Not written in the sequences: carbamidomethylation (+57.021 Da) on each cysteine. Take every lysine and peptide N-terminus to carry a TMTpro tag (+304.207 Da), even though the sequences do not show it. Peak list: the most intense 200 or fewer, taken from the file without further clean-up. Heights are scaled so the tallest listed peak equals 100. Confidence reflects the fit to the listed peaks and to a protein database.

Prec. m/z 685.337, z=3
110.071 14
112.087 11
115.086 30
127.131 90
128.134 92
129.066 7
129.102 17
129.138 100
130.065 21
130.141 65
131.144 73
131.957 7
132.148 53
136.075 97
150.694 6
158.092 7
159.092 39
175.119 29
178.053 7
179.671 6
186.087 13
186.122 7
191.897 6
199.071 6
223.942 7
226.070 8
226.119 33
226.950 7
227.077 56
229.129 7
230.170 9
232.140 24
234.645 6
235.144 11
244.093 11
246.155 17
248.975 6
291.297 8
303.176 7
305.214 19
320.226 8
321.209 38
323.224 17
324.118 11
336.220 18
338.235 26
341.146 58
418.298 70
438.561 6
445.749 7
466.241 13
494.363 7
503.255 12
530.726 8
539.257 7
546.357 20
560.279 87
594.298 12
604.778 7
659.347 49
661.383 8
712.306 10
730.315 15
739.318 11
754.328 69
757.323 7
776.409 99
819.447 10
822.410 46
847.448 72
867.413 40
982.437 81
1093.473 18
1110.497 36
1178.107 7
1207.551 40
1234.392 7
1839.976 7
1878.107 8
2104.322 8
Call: LQDDAPQDLCQYAGR (confident, 99%)
PTMs: only the fixed ones
Molecular formula: C80[13C]7H137N23[15N]2O30S
Calculated monoisotopic mass: 2052.9859 Da
Bonds covered: 14 of 14
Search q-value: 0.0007
Precursor neutral mass: 2052.989 Da
Order not shown by the fragments: none
Matched peaks: 175.119: y1; 232.140: y2; 303.176: y3; 466.241: y4; 594.298: y5; 754.328: y6; 867.413: y7; 982.437: y8; 1110.497: y9; 1207.551: y10; 418.298: b1; 546.357: b2; 661.383: b3; 776.409: b4; 847.448: b5; 158.092: y1-NH3; 1093.473: y9-NH3; 819.447: a5; 129.066: int(AG); 226.119: int(PQ); 244.093: int(QD); 341.146: int(PQD); 112.087: imm. R-NH3; 136.075: imm. Y; 305.214: tag ion; 127.131: reporter ion; 128.134: reporter ion; 129.138: reporter ion; 130.141: reporter ion; 131.144: reporter ion; 132.148: reporter ion

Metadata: The protease used was trypsin. Acquired on Orbitrap Exploris 480. The peak lists were processed by MaxQuant, which moves fragments of known charge to their 1+ m/z.